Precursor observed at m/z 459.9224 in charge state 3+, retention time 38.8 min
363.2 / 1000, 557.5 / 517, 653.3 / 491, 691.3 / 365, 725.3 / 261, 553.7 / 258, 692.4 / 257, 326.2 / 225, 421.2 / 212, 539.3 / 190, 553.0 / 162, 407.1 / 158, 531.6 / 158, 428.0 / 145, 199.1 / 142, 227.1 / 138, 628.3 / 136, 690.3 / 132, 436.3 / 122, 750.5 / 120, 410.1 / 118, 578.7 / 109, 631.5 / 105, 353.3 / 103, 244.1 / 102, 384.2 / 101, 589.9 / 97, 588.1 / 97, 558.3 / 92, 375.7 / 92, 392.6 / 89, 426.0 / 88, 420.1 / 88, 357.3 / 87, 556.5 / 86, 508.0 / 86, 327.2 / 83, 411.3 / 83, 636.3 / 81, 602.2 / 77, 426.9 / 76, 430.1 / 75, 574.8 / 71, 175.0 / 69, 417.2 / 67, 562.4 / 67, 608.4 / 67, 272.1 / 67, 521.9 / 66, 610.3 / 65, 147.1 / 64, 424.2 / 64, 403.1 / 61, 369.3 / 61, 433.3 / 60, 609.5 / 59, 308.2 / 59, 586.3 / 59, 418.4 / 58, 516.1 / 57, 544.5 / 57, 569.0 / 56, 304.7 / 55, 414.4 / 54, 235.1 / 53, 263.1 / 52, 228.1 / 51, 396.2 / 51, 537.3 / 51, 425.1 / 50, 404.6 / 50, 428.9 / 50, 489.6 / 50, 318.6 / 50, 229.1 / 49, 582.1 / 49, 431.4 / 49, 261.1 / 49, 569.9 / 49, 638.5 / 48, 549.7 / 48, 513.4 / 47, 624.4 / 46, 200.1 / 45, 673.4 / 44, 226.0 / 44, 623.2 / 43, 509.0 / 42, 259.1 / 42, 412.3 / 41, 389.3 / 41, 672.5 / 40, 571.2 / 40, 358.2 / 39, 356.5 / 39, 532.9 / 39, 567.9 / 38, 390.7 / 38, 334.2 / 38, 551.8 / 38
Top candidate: VPITQNPC[Propionamide]PPLK [favoured, 65%]
Identified fragments: y1 (147.1), y3 (357.3), y6 2+ (363.2), b7 2+ (375.7), y4-H2O (436.3), b5 (539.3), y5 (628.3), b6 (653.3), y6 (725.3), b7 (750.5)

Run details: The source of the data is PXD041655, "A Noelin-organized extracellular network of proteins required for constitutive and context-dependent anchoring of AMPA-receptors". The study covers Mus musculus and Rattus norvegicus. Experimental condition: method: Orbitrap Elite, nanoLC-MS/MS, CID top-10, positive; genotype: Noelin-1/2/3 triple knockout; treatment: affinity purification with anti-GluA1-4 antibody mix. Digestion: trypsin. The peptide ions were fragmented by CID. Low-resolution MS/MS; allow 0.5 m/z on fragment masses.